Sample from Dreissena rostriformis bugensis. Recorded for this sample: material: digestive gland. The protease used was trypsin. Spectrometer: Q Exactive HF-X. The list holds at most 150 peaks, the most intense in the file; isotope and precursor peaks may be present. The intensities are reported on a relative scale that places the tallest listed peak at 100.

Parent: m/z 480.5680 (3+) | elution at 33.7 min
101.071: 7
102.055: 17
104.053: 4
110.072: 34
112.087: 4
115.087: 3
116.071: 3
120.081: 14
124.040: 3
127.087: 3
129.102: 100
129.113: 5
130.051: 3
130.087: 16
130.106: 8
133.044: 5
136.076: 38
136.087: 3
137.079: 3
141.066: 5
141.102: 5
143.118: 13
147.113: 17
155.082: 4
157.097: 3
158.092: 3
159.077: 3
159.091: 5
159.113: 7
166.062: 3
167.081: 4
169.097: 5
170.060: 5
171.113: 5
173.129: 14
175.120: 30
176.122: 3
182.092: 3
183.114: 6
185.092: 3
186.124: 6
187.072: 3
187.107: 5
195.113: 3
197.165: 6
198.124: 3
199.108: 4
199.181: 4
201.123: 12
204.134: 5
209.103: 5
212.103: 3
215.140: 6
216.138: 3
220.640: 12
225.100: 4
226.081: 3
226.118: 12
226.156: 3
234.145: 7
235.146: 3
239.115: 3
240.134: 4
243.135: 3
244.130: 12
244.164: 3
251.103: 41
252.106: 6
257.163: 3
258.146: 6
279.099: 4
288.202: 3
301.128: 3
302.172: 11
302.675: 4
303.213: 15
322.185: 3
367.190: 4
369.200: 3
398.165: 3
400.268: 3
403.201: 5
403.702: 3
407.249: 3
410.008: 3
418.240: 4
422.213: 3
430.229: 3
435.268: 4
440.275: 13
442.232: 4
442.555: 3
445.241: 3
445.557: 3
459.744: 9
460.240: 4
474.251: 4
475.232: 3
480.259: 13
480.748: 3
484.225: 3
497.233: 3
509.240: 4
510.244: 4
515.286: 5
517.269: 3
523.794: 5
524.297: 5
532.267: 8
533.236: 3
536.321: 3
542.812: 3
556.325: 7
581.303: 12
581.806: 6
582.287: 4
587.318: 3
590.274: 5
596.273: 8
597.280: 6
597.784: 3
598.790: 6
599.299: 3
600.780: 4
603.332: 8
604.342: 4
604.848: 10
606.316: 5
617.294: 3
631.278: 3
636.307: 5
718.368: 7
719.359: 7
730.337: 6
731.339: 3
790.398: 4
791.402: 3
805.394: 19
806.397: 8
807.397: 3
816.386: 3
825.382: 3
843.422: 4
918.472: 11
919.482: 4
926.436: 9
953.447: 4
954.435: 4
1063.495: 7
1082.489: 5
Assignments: 175.120 [y(1) +R], 303.213 [y(2) +K], 440.275 [y(3) +H], 220.640 [y(3)(2+)], 603.332 [y(4) +Y], 302.172 [y(4)(2+)], 718.368 [y(5) +D], 805.394 [y(6) +S], 403.201 [y(6)(2+)], 918.472 [y(7) +L], 459.744 [y(7)(2+)], 523.794 [y(8)(2+) +K], 581.303 [y(9)(2+) +D], 279.099 [b(2) +DY], 158.092 [y(1)-NH3], 515.286 [y(8)-NH3(2+)], 617.294 [b(5)-H2O], 251.103 [a(2)], 110.072 [H immonium], 112.087 [R-NH3 immonium], 129.113 [R immonium], 136.076 [Y immonium], 137.079 [Y immonium iso1], 176.122 [y(1) iso1], 252.106 [a(2) iso1], 302.675 [y(4)(2+) iso1], 403.702 [y(6)(2+) iso1], 524.297 [y(8)(2+) iso1], 581.806 [y(9)(2+) iso1], 806.397 [y(6) iso1], 807.397 [y(6) iso2], 919.482 [y(7) iso1]
Peptide candidates:
1. DYDKLSDYHKR (near certain)
Mods: none | Theoretical neutral mass: 1438.6841 Da | Intensity explained: 33% | Bonds covered: 9 of 10 | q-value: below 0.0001 | Order not shown by the fragments: D1-Y2